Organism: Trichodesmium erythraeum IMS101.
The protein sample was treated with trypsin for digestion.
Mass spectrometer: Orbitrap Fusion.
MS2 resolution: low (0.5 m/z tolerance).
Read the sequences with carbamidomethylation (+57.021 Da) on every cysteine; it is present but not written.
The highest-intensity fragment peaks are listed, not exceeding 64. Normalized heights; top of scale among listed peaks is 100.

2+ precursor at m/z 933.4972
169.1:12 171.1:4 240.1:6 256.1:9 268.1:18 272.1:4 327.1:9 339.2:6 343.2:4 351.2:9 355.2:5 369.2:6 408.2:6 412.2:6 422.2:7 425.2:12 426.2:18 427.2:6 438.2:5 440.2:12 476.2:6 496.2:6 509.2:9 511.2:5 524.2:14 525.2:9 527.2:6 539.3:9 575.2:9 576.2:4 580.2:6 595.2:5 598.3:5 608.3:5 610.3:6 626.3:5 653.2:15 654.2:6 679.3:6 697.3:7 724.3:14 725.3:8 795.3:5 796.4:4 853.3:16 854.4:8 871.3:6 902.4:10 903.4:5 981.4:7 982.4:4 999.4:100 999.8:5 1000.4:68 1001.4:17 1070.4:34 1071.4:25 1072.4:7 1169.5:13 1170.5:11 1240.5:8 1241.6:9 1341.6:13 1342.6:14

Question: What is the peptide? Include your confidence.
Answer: VASPAVTAVAPPTEVEAEK (confident, 99%)

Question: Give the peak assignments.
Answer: {"999.4": "y9", "1070.4": "y10", "1071.4": "y10 iso1", "426.2": "b5", "1341.6": "y13", "1169.5": "y11", "1170.5": "y11 iso1", "902.4": "y8", "525.2": "b6", "575.2": "y5", "327.1": "a4", "1240.5": "y12", "697.3": "b8", "981.4": "y9-H2O", "476.2": "y4", "408.2": "b5-H2O", "679.3": "b8-H2O", "240.1": "b3-H2O", "427.2": "b5 iso1", "626.3": "b7", "355.2": "b4", "903.4": "y8 iso1", "598.3": "a7", "608.3": "b7-H2O", "576.2": "y5 iso1", "171.1": "b2"}

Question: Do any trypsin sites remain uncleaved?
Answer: None were missed.